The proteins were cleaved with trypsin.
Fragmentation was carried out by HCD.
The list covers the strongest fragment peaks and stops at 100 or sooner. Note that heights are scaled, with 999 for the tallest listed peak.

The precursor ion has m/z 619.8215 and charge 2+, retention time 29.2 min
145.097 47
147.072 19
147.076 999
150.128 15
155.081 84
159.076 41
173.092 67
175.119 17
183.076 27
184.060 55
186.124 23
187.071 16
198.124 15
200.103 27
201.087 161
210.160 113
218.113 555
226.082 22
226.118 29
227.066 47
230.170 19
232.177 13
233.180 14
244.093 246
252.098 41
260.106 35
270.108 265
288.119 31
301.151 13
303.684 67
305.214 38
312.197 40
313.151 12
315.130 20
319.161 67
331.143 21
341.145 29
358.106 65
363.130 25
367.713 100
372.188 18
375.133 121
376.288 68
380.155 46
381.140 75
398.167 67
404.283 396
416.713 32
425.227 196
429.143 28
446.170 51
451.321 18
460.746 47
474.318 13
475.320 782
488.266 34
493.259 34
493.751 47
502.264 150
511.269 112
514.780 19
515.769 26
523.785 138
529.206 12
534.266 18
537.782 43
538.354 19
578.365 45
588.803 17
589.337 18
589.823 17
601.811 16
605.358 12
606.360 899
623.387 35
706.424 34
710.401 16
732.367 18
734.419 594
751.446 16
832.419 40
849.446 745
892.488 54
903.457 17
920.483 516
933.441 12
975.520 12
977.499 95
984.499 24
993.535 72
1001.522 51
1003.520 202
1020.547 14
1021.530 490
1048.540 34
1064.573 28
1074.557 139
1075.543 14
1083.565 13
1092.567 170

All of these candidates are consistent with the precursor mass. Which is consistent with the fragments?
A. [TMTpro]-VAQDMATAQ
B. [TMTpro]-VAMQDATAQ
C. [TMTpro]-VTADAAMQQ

B, peptide [TMTpro]-VAMQDATAQ.

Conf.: near certain
Marked peaks:
145.097	int. AT-28
147.076	y1
155.081	int. AT-18
159.076	int. DA-28
173.092	int. AT
187.071	int. DA
200.103	y2-18
201.087	y2-17
218.113	y2
244.093	int. QD
260.106	int. MQ
270.108	int. DAT-18
288.119	int. DAT
301.151	y3-18
305.214	intact tag
315.130	int. QDA
319.161	y3
331.143	int. AMQ
372.188	y4-18
375.133	int. MQD
376.288	a1
404.283	b1
446.170	int. AMQD
475.320	b2
578.365	a3
606.360	b3
706.424	a4
734.419	b4
832.419	b5-17
849.446	b5
892.488	a6
903.457	b6-17
920.483	b6
993.535	a7
1003.520	b7-18
1021.530	b7
1064.573	a8
1074.557	b8-18
1075.543	b8-17
1092.567	b8